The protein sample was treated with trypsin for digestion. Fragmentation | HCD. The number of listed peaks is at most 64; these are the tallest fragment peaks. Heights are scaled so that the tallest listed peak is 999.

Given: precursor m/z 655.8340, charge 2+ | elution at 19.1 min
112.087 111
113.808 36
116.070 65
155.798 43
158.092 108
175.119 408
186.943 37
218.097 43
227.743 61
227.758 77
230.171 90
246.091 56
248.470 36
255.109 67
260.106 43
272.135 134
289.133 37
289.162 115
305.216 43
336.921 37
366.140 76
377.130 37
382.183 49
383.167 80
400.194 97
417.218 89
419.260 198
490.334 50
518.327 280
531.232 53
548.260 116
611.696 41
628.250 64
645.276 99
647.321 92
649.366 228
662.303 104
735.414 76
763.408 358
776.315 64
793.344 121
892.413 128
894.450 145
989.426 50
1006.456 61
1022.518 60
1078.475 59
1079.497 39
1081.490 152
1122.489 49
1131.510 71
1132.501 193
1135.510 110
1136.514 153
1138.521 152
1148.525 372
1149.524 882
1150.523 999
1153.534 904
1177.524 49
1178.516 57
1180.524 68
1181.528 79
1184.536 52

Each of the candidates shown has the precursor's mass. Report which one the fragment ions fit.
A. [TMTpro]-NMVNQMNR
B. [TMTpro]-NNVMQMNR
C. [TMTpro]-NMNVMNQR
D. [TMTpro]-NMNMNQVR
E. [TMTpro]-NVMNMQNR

Answer: E

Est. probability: 0.99
Explained peaks:
175.119 → y1
289.162 → y2
417.218 → y3
548.260 → y4
662.303 → y5
793.344 → y6
892.413 → y7
419.260 → b1
518.327 → b2
649.366 → b3
763.408 → b4
894.450 → b5
158.092 → y1-NH3
272.135 → y2-NH3
400.194 → y3-NH3
531.232 → y4-NH3
645.276 → y5-NH3
776.315 → y6-NH3
490.334 → a2
735.414 → a4
647.321 → precursor-NH3(2+)
377.130 → MNM internal
112.087 → imm(R-NH3)
305.216 → tag ion